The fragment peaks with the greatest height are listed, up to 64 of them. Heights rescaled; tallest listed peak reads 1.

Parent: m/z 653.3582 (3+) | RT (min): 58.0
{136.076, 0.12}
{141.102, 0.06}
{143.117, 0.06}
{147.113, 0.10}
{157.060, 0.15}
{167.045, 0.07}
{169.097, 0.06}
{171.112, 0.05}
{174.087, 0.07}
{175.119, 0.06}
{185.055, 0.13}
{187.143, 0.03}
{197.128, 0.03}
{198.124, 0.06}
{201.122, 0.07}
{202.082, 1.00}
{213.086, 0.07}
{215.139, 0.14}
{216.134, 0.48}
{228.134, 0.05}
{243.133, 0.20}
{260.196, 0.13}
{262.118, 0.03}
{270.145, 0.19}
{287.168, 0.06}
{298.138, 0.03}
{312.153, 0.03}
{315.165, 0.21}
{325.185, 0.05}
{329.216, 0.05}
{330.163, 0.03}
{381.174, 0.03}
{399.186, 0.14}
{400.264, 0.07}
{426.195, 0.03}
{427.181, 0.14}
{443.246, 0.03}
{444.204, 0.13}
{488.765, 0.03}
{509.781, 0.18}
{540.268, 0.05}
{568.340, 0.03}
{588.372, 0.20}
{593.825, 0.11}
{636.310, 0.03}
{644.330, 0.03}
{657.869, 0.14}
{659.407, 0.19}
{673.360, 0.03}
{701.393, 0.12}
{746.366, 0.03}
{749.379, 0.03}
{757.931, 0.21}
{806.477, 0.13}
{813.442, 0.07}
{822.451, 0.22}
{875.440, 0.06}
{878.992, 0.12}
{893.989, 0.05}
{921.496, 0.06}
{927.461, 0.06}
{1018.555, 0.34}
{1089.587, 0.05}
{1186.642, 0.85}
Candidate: SNLEISKPAPDFAGTAVIK
Estimated probability: 0.99
Mods: none
Chemical formula: C88H144N22O28
Calculated mass: 1957.0520 Da
Error: +0.4 ppm
Share of listed intensity explained: 83%
Bond coverage: 14 of 18
Species: Nasonia vitripennis
Residues whose order the peaks leave open: S1-N2, G14-V17
Ions assigned: [(147.113, "y1"), (260.196, "y2"), (588.372, "y6"), (659.407, "y7"), (806.477, "y8"), (921.496, "y9"), (1018.555, "y10"), (509.781, "y10++"), (1089.587, "y11"), (1186.642, "y12"), (593.825, "y12++"), (657.869, "y13++"), (701.393, "y14++"), (757.931, "y15++"), (822.451, "y16++"), (878.992, "y17++"), (202.082, "b2"), (315.165, "b3"), (444.204, "b4"), (813.442, "y16-H2O++"), (185.055, "b2-NH3"), (298.138, "b3-NH3"), (426.195, "b4-H2O"), (427.181, "b4-NH3"), (540.268, "b5-NH3"), (174.087, "a2"), (287.168, "a3"), (141.102, "int. PA-CO"), (143.117, "int. AV-CO"), (169.097, "int. PA"), (171.112, "int. AV"), (198.124, "int. SK-H2O"), (201.122, "int. IS"), (213.086, "int. PD"), (215.139, "int. LE-CO"), (216.134, "int. SK"), (228.134, "int. NL"), (243.133, "int. LE"), (312.153, "int. EIS-H2O"), (329.216, "int. ISK"), (330.163, "int. EIS"), (381.174, "int. PAPD"), (443.246, "int. LEIS")]

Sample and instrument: The analysed material came from Nasonia vitripennis. Protein digestion was performed with trypsin. Instrument for these spectra: Q Exactive HF.